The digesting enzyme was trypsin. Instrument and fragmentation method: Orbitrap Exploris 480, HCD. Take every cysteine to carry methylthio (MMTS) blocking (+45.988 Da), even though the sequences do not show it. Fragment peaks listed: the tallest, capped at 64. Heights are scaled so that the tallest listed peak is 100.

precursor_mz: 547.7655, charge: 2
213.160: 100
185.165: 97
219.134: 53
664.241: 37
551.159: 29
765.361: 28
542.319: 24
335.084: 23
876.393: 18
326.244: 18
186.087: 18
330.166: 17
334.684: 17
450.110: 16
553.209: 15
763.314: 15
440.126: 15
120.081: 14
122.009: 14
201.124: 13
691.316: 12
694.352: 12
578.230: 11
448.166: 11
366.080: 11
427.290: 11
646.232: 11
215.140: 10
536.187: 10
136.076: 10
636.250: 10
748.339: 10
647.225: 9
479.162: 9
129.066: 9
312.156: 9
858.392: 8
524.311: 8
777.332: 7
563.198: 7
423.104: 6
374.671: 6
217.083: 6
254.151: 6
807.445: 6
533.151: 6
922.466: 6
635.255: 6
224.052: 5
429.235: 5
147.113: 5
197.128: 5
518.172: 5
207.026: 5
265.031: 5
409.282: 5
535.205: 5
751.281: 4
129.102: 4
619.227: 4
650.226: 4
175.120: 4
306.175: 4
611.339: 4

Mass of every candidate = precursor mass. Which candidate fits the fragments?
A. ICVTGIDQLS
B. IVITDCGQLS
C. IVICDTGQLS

Answer: B, IVITDCGQLS. b and y ion matches: 3 for A, 9 for B and 6 for C.

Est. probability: 0.99
Peak assignments: 219.134 [y2], 553.209 [y5], 213.160 [b2], 326.244 [b3], 427.290 [b4], 542.319 [b5], 691.316 [b6], 748.339 [b7], 876.393 [b8], 201.124 [y2-H2O], 330.166 [y3-NH3], 535.205 [y5-H2O], 536.187 [y5-NH3], 650.226 [y6-H2O], 751.281 [y7-H2O], 409.282 [b4-H2O], 524.311 [b5-H2O], 858.392 [b8-H2O], 185.165 [a2], 186.087 [internal GQ], 197.128 [internal IT-H2O], 207.026 [internal CG], 215.140 [internal IT], 217.083 [internal TD], 265.031 [internal DC], 335.084 [internal CGQ], 366.080 [internal TDC], 429.235 [internal VITD], 448.166 [internal CGQL], 450.110 [internal DCGQ], 479.162 [internal ITDC]